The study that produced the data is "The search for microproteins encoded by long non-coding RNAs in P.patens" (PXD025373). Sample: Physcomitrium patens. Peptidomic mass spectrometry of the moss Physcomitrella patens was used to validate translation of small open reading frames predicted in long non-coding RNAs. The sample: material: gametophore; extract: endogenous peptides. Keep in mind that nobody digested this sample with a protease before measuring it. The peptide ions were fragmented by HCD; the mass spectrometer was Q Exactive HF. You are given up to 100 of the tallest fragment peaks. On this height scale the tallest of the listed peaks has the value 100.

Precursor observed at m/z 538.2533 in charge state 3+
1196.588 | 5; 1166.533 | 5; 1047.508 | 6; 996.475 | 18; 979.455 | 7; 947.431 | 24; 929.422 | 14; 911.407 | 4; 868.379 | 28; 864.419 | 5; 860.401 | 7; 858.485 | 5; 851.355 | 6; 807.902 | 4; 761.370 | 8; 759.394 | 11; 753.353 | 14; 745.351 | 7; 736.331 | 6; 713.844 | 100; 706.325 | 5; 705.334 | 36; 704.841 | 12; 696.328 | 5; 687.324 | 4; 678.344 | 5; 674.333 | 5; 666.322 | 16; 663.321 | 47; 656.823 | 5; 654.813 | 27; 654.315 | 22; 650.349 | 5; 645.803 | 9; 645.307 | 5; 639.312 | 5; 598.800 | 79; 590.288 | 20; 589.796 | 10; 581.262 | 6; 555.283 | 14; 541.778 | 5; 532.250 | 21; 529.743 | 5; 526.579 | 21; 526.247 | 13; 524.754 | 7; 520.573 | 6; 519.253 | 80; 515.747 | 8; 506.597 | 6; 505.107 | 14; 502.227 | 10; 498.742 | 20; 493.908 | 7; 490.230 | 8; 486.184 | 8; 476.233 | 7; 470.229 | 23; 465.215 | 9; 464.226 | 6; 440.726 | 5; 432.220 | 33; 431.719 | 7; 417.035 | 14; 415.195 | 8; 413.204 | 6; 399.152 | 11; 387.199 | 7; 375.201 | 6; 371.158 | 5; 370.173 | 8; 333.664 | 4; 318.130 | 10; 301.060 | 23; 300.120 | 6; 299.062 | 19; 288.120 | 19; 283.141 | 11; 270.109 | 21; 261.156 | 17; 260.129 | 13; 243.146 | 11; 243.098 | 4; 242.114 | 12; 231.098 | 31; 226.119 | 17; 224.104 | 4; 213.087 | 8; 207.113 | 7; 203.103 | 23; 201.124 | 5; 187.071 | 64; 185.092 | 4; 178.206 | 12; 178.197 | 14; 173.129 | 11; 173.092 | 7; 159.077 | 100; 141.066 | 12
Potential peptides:
- DATESIKDSFSGNKN (99%)
Calculated mass: 1611.7376 Da
Cleavages seen: 12 of 14
Source protein: Uncharacterized protein (LOC112295848, A0A2K1IWY2)
Taxon: Physcomitrium patens
Explained peaks:
  159.077 a2
  173.092 int AT
  173.129 int SI-CO
  187.071 b2
  201.124 int SI
  203.103 int TE-CO
  213.087 int TE-H2O
  231.098 int TE
  243.146 y2-H2O
  260.129 y5++
  261.156 y2
  270.109 b3-H2O
  288.120 b3
  300.120 int TES-H2O
  318.130 int TES
  333.664 y6++
  375.201 y3
  387.199 int SGNK
  399.152 b4-H2O
  415.195 y4-NH3
  432.220 y4
  465.215 b9-H2O++
  476.233 y13+++
  486.184 b5-H2O
  490.230 y9-NH3++
  498.742 y9++
  502.227 y5-NH3
  519.253 y5
  532.250 precursor-H2O+++
  555.283 y10++
  589.796 y11-H2O++
  590.288 y11-NH3++
  598.800 y11++
  654.315 y12-H2O++
  654.813 y12-NH3++
  663.321 y12++
  666.322 y6
  704.841 y13-H2O++
  705.334 y13-NH3++
  713.844 y13++
  736.331 y7-NH3
  753.353 y7
  851.355 y8-NH3
  860.401 b8
  868.379 y8
  929.422 b9-H2O
  947.431 b9
  979.455 y9-NH3
  996.475 y9
  1196.588 y11